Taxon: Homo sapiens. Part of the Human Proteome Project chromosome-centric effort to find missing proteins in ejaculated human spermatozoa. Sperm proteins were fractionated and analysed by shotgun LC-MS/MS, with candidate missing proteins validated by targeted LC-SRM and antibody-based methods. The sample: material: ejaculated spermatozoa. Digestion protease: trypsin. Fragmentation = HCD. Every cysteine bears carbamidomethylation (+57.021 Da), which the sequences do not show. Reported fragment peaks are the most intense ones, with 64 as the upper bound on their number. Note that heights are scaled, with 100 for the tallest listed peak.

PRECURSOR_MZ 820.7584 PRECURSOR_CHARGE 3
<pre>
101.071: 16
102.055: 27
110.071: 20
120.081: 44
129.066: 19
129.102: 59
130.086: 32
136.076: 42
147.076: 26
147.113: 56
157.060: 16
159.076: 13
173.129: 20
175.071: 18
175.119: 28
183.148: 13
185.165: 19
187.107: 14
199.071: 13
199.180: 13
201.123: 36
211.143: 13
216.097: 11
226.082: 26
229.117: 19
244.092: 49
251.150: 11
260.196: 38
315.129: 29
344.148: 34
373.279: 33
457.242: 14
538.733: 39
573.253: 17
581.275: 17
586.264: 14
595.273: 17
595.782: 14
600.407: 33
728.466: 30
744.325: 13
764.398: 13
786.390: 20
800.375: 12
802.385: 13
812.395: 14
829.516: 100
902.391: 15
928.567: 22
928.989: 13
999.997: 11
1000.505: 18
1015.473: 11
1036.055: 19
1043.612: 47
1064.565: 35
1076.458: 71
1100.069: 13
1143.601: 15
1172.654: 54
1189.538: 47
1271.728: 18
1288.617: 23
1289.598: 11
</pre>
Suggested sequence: SSSAGSQGREEIVEDVTQNILLK, 0.99
Molecular formula: C102H174N30O40
Share of listed intensity explained: 70%
Backbone bonds with an ion: 15 of 22
Taxon: Homo sapiens
Order taken from the database: S6-E11, N19-I20
Matched peaks:
- 101.07: imm Q
- 102.06: imm E
- 129.07: internal-AG
- 129.10: y1-H2O
- 130.09: y1-NH3
- 147.08: a2
- 147.11: y1
- 157.06: b2-H2O
- 159.08: internal-SA
- 173.13: internal-VT-CO
- 175.07: b2
- 201.12: internal-VT
- 216.10: internal-SQ
- 229.12: internal-VE
- 244.09: b3-H2O
- 260.20: y2
- 315.13: b4-H2O
- 373.28: y3
- 457.24: internal-TQNI
- 538.73: b11++
- 586.26: b12-H2O++
- 595.27: b12++
- 600.41: y5
- 728.47: y6
- 800.38: b9-H2O
- 829.52: y7
- 928.57: y8
- 1036.06: y18++
- 1043.61: y9
- 1064.57: y19++
- 1076.46: b11
- 1100.07: y20++
- 1143.60: y21++
- 1172.65: y10
- 1189.54: b12
- 1271.73: y11
- 1288.62: b13